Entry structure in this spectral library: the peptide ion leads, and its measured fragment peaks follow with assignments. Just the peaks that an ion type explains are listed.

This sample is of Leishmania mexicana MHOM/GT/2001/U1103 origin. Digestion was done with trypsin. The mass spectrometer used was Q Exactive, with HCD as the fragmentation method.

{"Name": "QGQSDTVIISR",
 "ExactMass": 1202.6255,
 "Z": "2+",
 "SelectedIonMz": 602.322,
 "ions": [[186.087, 44, "b(2)"], [198.088, 5, "QS-H2O internal"], [201.123, 21, "TV internal"], [216.098, 6, "QS internal"], [217.082, 8, "DT internal"], [245.125, 23, "y(2)-NH3"], [262.151, 52, "y(2)"], [286.150, 6, "a(3)"], [296.135, 19, "b(3)-H2O"], [297.119, 71, "b(3)-NH3"], [314.207, 7, "TVI internal"], [358.207, 8, "y(3)-NH3"], [375.236, 59, "y(3)"], [384.151, 5, "b(4)-NH3"], [403.182, 7, "SDTV internal"], [488.320, 85, "y(4)"], [498.193, 19, "b(5)-H2O"], [587.392, 48, "y(5)"], [593.317, 34, "p-H2O++"], [600.225, 7, "b(6)-NH3"], [688.438, 100, "y(6)"], [803.461, 51, "y(7)"], [890.496, 99, "y(8)"], [925.472, 8, "b(9)-NH3"], [942.501, 9, "b(9)"], [1001.527, 11, "y(9)-NH3"], [1018.552, 38, "y(9)"], [1075.571, 29, "y(10)"]]}
Confidence in the match: confident

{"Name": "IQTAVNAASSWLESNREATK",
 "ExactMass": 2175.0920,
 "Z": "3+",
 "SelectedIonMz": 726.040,
 "ions": [[186.087, 30, "NA internal"], [212.103, 20, "QT-H2O internal"], [214.118, 31, "VN internal"], [225.123, 40, "b(2)-NH3"], [230.114, 19, "QT internal"], [242.150, 77, "b(2)"], [248.160, 18, "y(2)"], [257.124, 22, "NAA internal"], [272.158, 12, "TAV internal"], [285.155, 38, "AVN internal"], [319.196, 10, "y(3)"], [325.187, 21, "b(3)-H2O"], [343.198, 20, "b(3)"], [356.193, 13, "AVNA internal"], [704.347, 12, "y(12)++"], [718.388, 14, "y(6)"], [739.865, 12, "y(13)++"], [775.383, 13, "y(14)++"], [787.398, 10, "y(7)-H2O"], [788.390, 18, "y(7)-NH3"], [805.416, 73, "y(7)"], [832.409, 24, "y(15)++"], [916.445, 17, "y(8)-H2O"], [934.459, 92, "y(8)"], [1029.528, 10, "y(9)-H2O"], [1030.518, 14, "y(9)-NH3"], [1047.542, 94, "y(9)"], [1233.621, 56, "y(10)"], [1302.633, 12, "y(11)-H2O"], [1303.619, 13, "y(11)-NH3"], [1320.656, 65, "y(11)"], [1389.671, 10, "y(12)-H2O"], [1390.662, 17, "y(12)-NH3"], [1407.688, 100, "y(12)"], [1478.723, 61, "y(13)"], [1549.754, 29, "y(14)"], [1663.811, 30, "y(15)"]]}
Confidence in the match: confident

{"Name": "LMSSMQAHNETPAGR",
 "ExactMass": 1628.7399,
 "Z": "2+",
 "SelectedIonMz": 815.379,
 "ions": [[209.103, 5, "AH internal"], [217.137, 78, "a(2)"], [232.140, 8, "y(2)"], [245.132, 36, "b(2)"], [252.109, 6, "HN internal"], [260.106, 11, "MQ internal"], [327.164, 6, "TPAG internal"], [332.162, 10, "b(3)"], [383.203, 25, "y(4)-NH3"], [400.229, 79, "y(4)"], [401.186, 19, "b(4)-H2O"], [419.196, 6, "b(4)"], [434.173, 9, "SSMQ internal"], [482.196, 9, "HNET internal"], [501.280, 75, "y(5)"], [630.320, 30, "y(6)"], [744.364, 97, "y(7)"], [749.330, 8, "b(7)"], [881.420, 94, "y(8)"], [952.458, 100, "y(9)"], [1063.494, 25, "y(10)-NH3"], [1080.512, 50, "y(10)"], [1211.552, 27, "y(11)"], [1298.581, 11, "y(12)"], [1385.643, 50, "y(13)"]]}
Confidence in the match: confident

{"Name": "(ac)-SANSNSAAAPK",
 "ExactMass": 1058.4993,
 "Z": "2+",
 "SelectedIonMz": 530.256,
 "ions": [[183.077, 22, "b(2)-H2O"], [186.087, 20, "AN internal"], [202.082, 12, "NS internal"], [212.103, 3, "SAA-H2O internal"], [226.154, 16, "y(2)-H2O"], [230.113, 7, "SAA internal"], [244.165, 100, "y(2)"], [255.108, 3, "ANS-H2O internal"], [271.103, 5, "SNS-H2O internal"], [273.119, 6, "ANS internal"], [289.114, 2, "SNS internal"], [297.119, 3, "b(3)-H2O"], [315.131, 7, "b(3)"], [315.202, 23, "y(3)"], [344.156, 7, "NSAA internal"], [360.150, 2, "SNSA internal"], [386.240, 16, "y(4)"], [402.162, 7, "b(4)"], [457.277, 12, "y(5)"], [544.306, 15, "y(6)"], [585.226, 5, "b(6)-H2O"], [586.213, 2, "b(6)-NH3"], [658.354, 14, "y(7)"], [745.386, 19, "y(8)"], [842.406, 9, "y(9)-NH3"], [859.420, 9, "y(9)"]]}
Confidence in the match: confident